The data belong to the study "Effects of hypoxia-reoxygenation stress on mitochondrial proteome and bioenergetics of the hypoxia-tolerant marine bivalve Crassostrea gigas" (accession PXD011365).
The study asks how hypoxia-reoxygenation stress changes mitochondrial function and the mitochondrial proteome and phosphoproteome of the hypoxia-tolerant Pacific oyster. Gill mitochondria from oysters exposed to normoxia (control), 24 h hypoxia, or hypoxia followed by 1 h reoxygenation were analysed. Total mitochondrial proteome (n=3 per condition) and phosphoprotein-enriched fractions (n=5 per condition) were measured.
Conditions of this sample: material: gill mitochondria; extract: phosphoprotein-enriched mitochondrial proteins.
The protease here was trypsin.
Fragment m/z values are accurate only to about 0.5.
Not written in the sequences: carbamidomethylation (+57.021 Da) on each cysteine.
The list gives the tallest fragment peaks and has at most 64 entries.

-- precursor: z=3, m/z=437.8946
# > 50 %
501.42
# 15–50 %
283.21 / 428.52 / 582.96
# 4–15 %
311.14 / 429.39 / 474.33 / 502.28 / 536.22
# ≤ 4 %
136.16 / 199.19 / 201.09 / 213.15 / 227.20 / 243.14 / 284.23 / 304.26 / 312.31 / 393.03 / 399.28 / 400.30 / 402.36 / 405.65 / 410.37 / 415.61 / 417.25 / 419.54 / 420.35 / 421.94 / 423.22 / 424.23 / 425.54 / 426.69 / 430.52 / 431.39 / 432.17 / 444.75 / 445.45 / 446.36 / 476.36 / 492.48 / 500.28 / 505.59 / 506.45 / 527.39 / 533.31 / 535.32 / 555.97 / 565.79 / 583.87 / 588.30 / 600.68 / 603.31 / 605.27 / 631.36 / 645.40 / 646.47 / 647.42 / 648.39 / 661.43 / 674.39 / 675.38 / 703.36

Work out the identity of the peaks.
ion	m/z
y8++	501.42
y9++	582.96
a2	283.21
b2	311.14
y4	474.33
y3	417.25

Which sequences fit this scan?
FYLREEGLER (prob. 99%)